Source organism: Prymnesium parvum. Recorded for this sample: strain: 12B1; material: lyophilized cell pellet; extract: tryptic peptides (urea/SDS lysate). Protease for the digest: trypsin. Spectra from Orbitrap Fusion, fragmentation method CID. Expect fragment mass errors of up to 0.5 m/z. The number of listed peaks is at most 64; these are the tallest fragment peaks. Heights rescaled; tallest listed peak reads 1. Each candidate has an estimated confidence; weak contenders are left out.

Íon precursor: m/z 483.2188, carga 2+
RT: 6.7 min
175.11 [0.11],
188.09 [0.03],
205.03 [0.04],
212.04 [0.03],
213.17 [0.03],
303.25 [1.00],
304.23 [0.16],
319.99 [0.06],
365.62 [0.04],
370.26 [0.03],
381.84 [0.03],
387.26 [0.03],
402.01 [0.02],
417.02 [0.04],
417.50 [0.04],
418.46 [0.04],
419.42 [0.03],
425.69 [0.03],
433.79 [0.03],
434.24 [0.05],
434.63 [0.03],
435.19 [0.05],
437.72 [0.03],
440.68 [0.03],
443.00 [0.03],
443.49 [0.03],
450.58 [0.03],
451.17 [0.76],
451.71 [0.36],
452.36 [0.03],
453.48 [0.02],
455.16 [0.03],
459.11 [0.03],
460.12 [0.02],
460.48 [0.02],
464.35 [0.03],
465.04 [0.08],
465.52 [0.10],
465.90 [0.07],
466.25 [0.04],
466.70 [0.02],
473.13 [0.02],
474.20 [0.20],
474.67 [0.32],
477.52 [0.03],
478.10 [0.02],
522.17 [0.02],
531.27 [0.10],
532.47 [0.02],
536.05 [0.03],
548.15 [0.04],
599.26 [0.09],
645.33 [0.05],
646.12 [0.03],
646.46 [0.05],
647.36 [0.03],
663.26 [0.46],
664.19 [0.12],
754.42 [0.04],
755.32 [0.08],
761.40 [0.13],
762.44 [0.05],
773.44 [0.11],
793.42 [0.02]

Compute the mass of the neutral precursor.
964.423 Da, calculated as (m/z − 1.00728) × 2.

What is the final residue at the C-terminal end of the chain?
R = arginine.

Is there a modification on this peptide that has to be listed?
Yes, it has oxidation on M2.

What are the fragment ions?
175.11	y1
303.25	y2
531.27	y4
761.40	y6
205.03	b2
319.99	b3
435.19	b4
548.15	b5
663.26	b6
645.33	b6-H2O
773.44	b7-H2O
474.67	prec-H2O(2+)
532.47	y4 M+1
664.19	b6 M+1
762.44	y6 M+1

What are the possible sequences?
GM[+15.9949]DDLDKR
ID confidence: almost certain, 99%

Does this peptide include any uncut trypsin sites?
missed=1; after K7.

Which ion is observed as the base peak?
m/z 303.25 represents y2, namely the last 2 residues (KR), charge 1+.

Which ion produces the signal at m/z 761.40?
m/z 761.40 is assigned as y6, that is, the last 6 residues (DDLDKR), charge 1+.